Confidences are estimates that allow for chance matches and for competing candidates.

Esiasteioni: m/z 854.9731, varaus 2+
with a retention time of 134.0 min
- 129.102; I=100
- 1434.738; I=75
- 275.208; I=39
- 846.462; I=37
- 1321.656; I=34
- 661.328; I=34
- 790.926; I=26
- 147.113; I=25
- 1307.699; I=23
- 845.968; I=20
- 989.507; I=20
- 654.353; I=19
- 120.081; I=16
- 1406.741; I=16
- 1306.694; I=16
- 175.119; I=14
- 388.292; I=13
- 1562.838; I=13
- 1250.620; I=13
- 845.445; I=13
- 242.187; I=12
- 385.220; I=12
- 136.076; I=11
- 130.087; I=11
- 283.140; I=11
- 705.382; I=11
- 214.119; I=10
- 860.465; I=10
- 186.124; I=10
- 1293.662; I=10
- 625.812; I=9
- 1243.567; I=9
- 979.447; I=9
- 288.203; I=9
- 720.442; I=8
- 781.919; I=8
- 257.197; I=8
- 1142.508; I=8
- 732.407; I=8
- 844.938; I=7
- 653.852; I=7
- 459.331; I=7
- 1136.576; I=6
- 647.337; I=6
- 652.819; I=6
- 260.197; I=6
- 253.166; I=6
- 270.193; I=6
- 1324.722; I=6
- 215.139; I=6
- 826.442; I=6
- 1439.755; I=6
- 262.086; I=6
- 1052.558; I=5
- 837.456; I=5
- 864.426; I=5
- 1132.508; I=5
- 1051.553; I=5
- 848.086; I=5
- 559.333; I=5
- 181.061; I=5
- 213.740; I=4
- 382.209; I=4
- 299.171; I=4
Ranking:
1) LRDYLAQEFNALKK: confident, 99%
Modifications: none; Formula: C78H125N21O22; Intensity explained: 73%; Bond coverage: 10 of 13; Measured neutral mass: 1707.932 Da
Peak labels:
- 129.102; I=100 y1-H2O
- 1434.738; I=75 b12
- 275.208; I=39 y2
- 846.462; I=37 precursor-NH3^2
- 1321.656; I=34 b11
- 661.328; I=34 b11^2
- 790.926; I=26 ?
- 147.113; I=25 y1
- 1307.699; I=23 y11-NH3
- 845.968; I=20 precursor-H2O^2
- 989.507; I=20 b8
- 654.353; I=19 y11-NH3^2
- 120.081; I=16 immonium F
- 1406.741; I=16 a12
- 1306.694; I=16 ?
- 175.119; I=14 ?
- 388.292; I=13 y3
- 1562.838; I=13 b13
- 1250.620; I=13 b10
- 845.445; I=13 ?
- 242.187; I=12 int(LK)
- 385.220; I=12 b3
- 136.076; I=11 immonium Y
- 130.087; I=11 y1-NH3
- 283.140; I=11 ?
- 705.382; I=11 ?
- 214.119; I=10 ?
- 860.465; I=10 b7
- 186.124; I=10 ?
- 1293.662; I=10 a11
- 625.812; I=9 b10^2
- 1243.567; I=9 ?
- 979.447; I=9 ?
- 288.203; I=9 ?
- 720.442; I=8 y6
- 781.919; I=8 b13^2
- 257.197; I=8 y2-H2O
- 1142.508; I=8 ?
- 732.407; I=8 b6
- 844.938; I=7 ?
- 653.852; I=7 ?
- 459.331; I=7 y4
- 1136.576; I=6 b9
- 647.337; I=6 ?
- 652.819; I=6 b11-NH3^2
- 260.197; I=6 ?
- 253.166; I=6 b2-NH3
- 270.193; I=6 b2
- 1324.722; I=6 y11
- 215.139; I=6 ?
- 826.442; I=6 ?
- 1439.755; I=6 y12
- 262.086; I=6 ?
- 1052.558; I=5 ?
- 837.456; I=5 ?
- 864.426; I=5 ?
- 1132.508; I=5 ?
- 1051.553; I=5 ?
- 848.086; I=5 ?
- 559.333; I=5 ?
- 181.061; I=5 ?
- 213.740; I=4 ?
- 382.209; I=4 ?
- 299.171; I=4 int(NAL)

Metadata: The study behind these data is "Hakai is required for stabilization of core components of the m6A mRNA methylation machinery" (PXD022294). Biological source: Drosophila melanogaster. Sample conditions: strain: S2R+; material: cells; genotype: control knockdown (lacZ dsRNA). Digestion protease: trypsin. Instrument and fragmentation method: Q Exactive Plus, HCD.